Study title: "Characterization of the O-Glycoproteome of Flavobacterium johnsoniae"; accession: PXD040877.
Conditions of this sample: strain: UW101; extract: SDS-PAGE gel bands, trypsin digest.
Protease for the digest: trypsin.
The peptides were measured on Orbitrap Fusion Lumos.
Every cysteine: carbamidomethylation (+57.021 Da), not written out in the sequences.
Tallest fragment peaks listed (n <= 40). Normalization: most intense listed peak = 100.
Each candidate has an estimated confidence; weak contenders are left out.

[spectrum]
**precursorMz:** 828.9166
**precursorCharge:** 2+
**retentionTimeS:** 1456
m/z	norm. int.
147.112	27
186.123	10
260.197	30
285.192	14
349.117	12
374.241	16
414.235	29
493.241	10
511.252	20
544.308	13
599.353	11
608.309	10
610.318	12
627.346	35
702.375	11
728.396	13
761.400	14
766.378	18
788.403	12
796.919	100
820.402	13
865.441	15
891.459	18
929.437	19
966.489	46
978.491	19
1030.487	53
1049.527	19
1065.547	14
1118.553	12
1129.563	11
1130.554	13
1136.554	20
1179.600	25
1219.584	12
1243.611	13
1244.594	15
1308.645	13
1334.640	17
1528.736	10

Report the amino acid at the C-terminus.
Lysine [K].

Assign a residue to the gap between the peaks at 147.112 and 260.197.
The separation is 113.085, consistent with leucine or isoleucine (L/I) at residue mass 113.084.

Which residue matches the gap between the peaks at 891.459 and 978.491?
Taking the difference yields 87.032, in agreement with serine (S), residue mass 87.032.

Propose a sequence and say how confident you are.
KGVENVTYSASM(+15.99)NLK
How sure: confident

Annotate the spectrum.
| m/z | ion |
|---|---|
| 147.112 | y1 |
| 186.123 | b2 |
| 260.197 | y2 |
| 285.192 | b3 |
| 349.117 | internal-SM(+15.99)N |
| 374.241 | y3 |
| 414.235 | b4 |
| 511.252 | b5-NH3 |
| 544.308 | y5-CH4SO |
| 599.353 | a6 |
| 608.309 | y5 |
| 610.318 | b6-NH3 |
| 627.346 | b6 |
| 702.375 | y7-CH4SO |
| 728.396 | b7 |
| 766.378 | y7 |
| 796.919 | parent-CH4SO^2+ |
| 820.402 | parent-NH3^2+ |
| 865.441 | y8-CH4SO |
| 891.459 | b8 |
| 929.437 | y8 |
| 966.489 | y9-CH4SO |
| 978.491 | b9 |
| 1030.487 | y9 |
| 1049.527 | b10 |
| 1118.553 | b11-H2O |
| 1129.563 | y10 |
| 1136.554 | b11 |
| 1179.600 | y11-CH4SO |
| 1243.611 | y11 |
| 1308.645 | y12-CH4SO |
| 1528.736 | y14 |

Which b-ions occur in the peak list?
b2, b3, b4, b6, b7, b8, b9, b10 and b11.

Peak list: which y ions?
y1, y2, y3, y5, y7, y8, y9, y10, y11 and y14.